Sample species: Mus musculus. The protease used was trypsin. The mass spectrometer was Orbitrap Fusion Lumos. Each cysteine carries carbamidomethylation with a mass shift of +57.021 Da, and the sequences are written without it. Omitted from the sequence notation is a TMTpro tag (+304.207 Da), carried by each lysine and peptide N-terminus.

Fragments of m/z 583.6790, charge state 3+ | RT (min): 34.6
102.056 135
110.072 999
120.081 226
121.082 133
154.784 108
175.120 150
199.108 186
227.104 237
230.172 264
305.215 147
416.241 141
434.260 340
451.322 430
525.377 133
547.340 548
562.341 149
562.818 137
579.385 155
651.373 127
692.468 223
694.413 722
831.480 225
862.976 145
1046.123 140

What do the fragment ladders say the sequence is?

The precursor is at m/z 583.6790, its charge is 3+, and its neutral mass is 1748.015 Da.

The y-ion series, read from the C-terminus, with a start of 19.018 (water plus a proton):
y1 451.322: +432.304 = K(+304.21)
y2 579.385: +128.063 = Q
y3 692.468: +113.083 = L/I
From: last y ion; to: whole peptide (MH+); difference: 1056.55 = an unresolved gap

b ladder, starting at 1.007 for a proton, read from the N-terminus:
b1 434.260: +433.253 = E with the terminal +304.21
b2 547.340: +113.080 = L/I
b3 694.413: +147.073 = F
b4 831.480: +137.067 = H

b 831.480 plus y 692.468 differs from the neutral mass plus two protons by 226.08 = perhaps E + P (order unknown)

Combined: ELFH{226.08}LQK. These steps give only the mass of each gap. Any L could be I.

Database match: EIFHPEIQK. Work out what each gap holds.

226.08 = PE (calculated 226.095)
Calculated mass 1748.012 Da; observed 1748.015 Da.

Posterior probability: 0.99
Fragment annotation: immonium E at 102.056, immonium H at 110.072, immonium F at 120.081, int PE-CO at 199.108, int PE at 227.104, tag ion at 305.215, b(4)++ at 416.241, b(1) at 434.260, y(1) at 451.322, b(2) at 547.340, y(2) at 579.385, y(3) at 692.468, b(3) at 694.413, b(4) at 831.480